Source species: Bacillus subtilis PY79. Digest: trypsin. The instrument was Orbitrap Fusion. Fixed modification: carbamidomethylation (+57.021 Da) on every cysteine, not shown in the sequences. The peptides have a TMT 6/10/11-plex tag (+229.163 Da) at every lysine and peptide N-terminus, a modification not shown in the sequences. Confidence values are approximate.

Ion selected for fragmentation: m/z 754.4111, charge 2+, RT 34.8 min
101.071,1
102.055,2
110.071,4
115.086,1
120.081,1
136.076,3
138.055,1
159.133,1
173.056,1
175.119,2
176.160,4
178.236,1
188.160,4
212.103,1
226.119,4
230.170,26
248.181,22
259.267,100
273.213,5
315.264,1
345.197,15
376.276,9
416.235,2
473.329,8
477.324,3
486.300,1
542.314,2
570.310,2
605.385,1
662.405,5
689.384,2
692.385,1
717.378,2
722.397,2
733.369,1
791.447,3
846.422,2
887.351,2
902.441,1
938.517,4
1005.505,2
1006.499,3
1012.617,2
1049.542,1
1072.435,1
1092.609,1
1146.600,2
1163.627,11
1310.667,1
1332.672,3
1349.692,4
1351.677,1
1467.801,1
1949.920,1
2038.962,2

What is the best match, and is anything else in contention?
DPQFEGQTK
Estimated probability: 0.99
Other possibilities: n/a

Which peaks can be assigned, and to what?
{"immonium Q": 101.071, "immonium E": 102.055, "immonium F": 120.081, "whole tag": 230.170, "b(1)": 345.197, "y(1)": 376.276, "y(2)": 477.324, "a(3)": 542.314, "b(3)": 570.310, "y(3)": 605.385, "y(4)": 662.405, "a(4)": 689.384, "b(4)": 717.378, "y(5)": 791.447, "b(5)": 846.422, "y(6)": 938.517, "y(7)-NH3": 1049.542, "y(8)-NH3": 1146.600, "y(8)": 1163.627}

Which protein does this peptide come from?
DNA gyrase subunit B (gyrB, P05652), residues 333 to 341.

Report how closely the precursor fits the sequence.
Calculated m/z: 754.4115; error: -0.5 ppm.